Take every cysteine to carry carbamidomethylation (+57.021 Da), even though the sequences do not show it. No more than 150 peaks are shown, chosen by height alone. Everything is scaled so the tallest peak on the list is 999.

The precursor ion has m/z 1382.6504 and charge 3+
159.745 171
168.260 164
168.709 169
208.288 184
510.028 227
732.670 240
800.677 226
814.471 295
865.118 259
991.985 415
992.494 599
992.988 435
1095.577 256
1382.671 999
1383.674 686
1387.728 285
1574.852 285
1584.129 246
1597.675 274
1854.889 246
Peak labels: 814.471 y8, 991.985 y18²⁺, 992.494 y18²⁺ M+1, 992.988 y18²⁺ M+2, 1095.577 y11, 1854.889 y17
Best candidate: TESASLSQSQVNGFFASHLGDQTWQESQHGSPSPSVISK
Probability correct: 0.60
Alternatives: n/a
Neutral mass: 4144.929 Da

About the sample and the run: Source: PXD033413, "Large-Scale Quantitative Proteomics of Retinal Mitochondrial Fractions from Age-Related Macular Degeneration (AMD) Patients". The sample is from Homo sapiens. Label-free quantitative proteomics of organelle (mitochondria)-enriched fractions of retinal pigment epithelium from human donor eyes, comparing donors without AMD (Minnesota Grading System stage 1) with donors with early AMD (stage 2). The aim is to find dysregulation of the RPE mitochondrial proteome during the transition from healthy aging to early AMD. Sample conditions: material: retinal pigment epithelium, organelle-enriched fraction; clinical group: early AMD (Minnesota Grading System stage 2). Cleaved with trypsin. The experiment used Orbitrap Fusion Lumos as its mass spectrometer.